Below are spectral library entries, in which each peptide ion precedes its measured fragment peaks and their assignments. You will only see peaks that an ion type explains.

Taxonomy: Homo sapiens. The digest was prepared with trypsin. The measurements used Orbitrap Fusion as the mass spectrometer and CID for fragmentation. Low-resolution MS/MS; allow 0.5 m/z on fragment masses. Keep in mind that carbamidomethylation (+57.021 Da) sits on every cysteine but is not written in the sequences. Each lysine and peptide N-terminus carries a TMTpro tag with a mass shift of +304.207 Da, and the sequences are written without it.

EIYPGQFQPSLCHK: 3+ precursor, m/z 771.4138
```text
  434.28 [3442] [b1]
  451.29 [10000] [y1]
  523.50 [8567] [y6++]
  588.47 [2755] [y2]
  710.43 [9874] [b3]
  748.49 [3569] [y3]
  753.55 [3035] [y10++]
  883.65 [4049] [y12++]
  992.65 [2816] [b6]
  1045.62 [6311] [y6]
  1046.56 [3208] [y6 isotope]
  1139.65 [2711] [b7]
  1267.66 [3459] [b8]
```
ID confidence: very high, 99%

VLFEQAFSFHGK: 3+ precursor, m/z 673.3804
```text
  323.20 [4270] [y3++]
  376.27 [792] [a1]
  404.31 [1125] [b1]
  440.33 [1282] [y5++]
  451.30 [2966] [y1]
  452.22 [976] [y1 isotope]
  496.95 [4954] [b6++]
  508.41 [10000] [y2]
  509.36 [1428] [y2 isotope]
  514.04 [1322] [y6++]
  517.43 [2124] [b2]
  645.42 [5073] [y3]
  664.54 [3772] [b3]
  667.41 [1882] [prec-H2O+++]
  751.62 [844] [y10++]
  755.88 [2578] [b10++]
  792.48 [1888] [y4]
  793.50 [2261] [b4]
  807.97 [1987] [y11++]
  879.52 [1901] [y5]
  921.68 [2052] [b5]
  922.74 [1371] [b5 isotope]
  992.59 [2030] [b6]
  993.58 [943] [b6 isotope]
  1139.67 [1168] [b7]
  1226.65 [878] [b8]
```
ID confidence: very high, 99%